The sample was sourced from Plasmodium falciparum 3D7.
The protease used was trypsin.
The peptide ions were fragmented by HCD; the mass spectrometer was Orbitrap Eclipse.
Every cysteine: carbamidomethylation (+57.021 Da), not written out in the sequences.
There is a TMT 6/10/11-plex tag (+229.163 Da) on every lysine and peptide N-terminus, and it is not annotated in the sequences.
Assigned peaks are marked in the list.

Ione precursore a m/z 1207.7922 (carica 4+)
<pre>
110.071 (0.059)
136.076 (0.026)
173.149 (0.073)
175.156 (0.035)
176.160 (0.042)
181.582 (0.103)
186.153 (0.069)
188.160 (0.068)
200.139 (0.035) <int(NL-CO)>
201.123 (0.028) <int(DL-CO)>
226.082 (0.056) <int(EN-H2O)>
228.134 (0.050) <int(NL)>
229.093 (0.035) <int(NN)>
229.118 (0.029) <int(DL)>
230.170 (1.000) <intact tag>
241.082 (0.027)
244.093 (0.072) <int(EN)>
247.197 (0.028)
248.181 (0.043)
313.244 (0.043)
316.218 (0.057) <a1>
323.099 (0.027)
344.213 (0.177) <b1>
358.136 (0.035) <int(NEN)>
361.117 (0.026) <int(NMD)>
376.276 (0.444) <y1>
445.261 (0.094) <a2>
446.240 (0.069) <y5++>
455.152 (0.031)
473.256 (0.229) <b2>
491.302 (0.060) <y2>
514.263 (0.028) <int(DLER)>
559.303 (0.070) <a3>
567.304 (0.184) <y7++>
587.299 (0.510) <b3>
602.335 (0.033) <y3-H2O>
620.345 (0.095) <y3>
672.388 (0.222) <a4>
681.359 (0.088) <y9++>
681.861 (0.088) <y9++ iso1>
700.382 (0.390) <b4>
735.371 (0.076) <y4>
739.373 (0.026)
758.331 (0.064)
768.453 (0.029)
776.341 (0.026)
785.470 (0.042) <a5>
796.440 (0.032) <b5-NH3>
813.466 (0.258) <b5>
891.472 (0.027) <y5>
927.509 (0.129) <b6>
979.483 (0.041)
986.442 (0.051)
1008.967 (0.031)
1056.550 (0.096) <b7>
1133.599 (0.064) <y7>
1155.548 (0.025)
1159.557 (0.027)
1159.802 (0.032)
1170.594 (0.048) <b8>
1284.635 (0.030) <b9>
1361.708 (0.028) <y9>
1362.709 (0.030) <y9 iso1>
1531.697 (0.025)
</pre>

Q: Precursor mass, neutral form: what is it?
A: 4827.140 Da; that is (m/z − 1.00728) times 4.

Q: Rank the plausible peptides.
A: NENLLNENNMDNINMQEKS(+79.97)ET(+79.97)EEDLDLERDEDK
How sure: firm, 99%
Also possible: none close

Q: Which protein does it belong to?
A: protein-serine/threonine phosphatase (PF3D7_1138500, Q8IHY0), residues 821 to 853.

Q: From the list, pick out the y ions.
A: y1, y2, y3, y4, y5, y7 and y9.